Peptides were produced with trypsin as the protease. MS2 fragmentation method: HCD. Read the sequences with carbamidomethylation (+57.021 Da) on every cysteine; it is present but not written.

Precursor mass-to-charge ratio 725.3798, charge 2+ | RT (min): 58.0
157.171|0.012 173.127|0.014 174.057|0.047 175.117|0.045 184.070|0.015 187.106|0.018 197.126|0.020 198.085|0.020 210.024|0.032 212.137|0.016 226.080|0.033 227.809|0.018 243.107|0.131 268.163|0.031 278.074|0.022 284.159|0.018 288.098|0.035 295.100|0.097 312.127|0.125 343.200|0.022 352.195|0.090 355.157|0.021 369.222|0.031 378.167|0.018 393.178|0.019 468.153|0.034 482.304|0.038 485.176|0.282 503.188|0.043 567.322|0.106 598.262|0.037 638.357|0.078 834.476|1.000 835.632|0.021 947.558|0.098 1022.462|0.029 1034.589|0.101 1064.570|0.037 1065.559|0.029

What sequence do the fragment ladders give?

Charge 2+ and m/z 725.3798 put the neutral mass of the precursor at 1448.745 Da.

Take water plus a proton (19.018) as the start and read the y series from the C-terminus:
y1 175.117: +156.099 = R
y3 369.222: +194.105 = perhaps P + P
y5 567.322: +198.100 = a gap that fits P + T (order open)
y6 638.357: +71.035 = A
y8 834.476: +196.119 = a gap that fits P + V (order open)
y9 947.558: +113.082 = L/I
y10 1034.589: +87.031 = S
MH+ - last y ion: 415.16 = residues left unassigned

b series read N-terminus first; origin at a proton (1.007):
b1 174.057: +173.050 = M with the terminal +42.01
b2 288.098: +114.041 = N
b4 503.188: +215.090 = a gap that fits N + T, or Q + S (order open)

Given the precursor mass, the b ion at 288.098 and the y ion at 1034.589 break bonds that are 128.07 apart: Q

That gives (ac)-MNQSL<196.119>A<198.100><194.105>R; these steps do not settle the rest. L = Leu or Ile.

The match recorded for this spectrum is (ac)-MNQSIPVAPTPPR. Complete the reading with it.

Gap 196.119 -> PV (196.121)
Gap 198.100 -> PT (198.100)
Gap 194.105 -> PP (194.106)
The whole peptide comes to 1448.745 Da, against 1448.745 measured.

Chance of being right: 99%
Annotation: 175.117 y1, 369.222 y3, 567.322 y5, 638.357 y6, 834.476 y8, 947.558 y9, 1034.589 y10, 174.057 b1, 288.098 b2, 503.188 b4, 352.195 y3-NH3, 485.176 b4-H2O, 598.262 b5-H2O, 197.126 internal-PV, 243.107 internal-NQ, 268.163 internal-PVA